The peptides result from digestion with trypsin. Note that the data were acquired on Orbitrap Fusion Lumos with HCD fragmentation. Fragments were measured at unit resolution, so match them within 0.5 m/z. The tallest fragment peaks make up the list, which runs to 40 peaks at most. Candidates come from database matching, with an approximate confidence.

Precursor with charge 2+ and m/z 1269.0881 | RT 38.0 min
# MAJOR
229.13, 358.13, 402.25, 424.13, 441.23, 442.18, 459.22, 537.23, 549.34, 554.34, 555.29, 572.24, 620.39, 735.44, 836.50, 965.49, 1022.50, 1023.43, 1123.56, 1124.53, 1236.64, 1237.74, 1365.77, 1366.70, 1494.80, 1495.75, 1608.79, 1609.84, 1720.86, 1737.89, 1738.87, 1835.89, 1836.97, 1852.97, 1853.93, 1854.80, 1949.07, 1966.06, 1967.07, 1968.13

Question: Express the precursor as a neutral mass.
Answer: Taking the proton mass 1.00728 off the m/z and then multiplying by 2 gives 2536.162 Da.

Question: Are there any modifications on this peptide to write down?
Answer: No, nothing to report.

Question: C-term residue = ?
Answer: It is arginine (R).

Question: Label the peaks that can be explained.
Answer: 402.25 y3 +LNR; 549.34 y4 +F; 620.39 y5 +A; 735.44 y6 +D; 836.50 y7 +T; 965.49 y8 +E; 1022.50 y9 +G; 1123.56 y10 +T; 1236.64 y11 +L; 1365.77 y12 +E; 1494.80 y13 +E; 1608.79 y14 +N; 1737.89 y15 +E; 1852.97 y16 +D; 1966.06 y17 +L; 229.13 b2 +NN; 358.13 b3 +E; 459.22 b4 +T; 572.24 b5 +L; 1720.86 y15-NH3; 1835.89 y16-NH3; 441.23 b4-H2O; 554.34 b5-H2O; 1023.43 y9 isotope; 1237.74 y11 isotope; 1366.70 y12 isotope; 1495.75 y13 isotope; 1609.84 y14 isotope; 1738.87 y15 isotope; 1836.97 y16-NH3 isotope; 1853.93 y16 isotope; 1967.07 y17 isotope

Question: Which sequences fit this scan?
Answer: NNETLLDENEELTGETDAFLNR (prob. 0.99)

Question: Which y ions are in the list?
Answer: y3, y4, y5, y6, y7, y8, y9, y10, y11, y12, y13, y14, y15, y16 and y17.

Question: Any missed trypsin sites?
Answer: Zero.

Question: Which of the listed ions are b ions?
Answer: b2, b3, b4 and b5.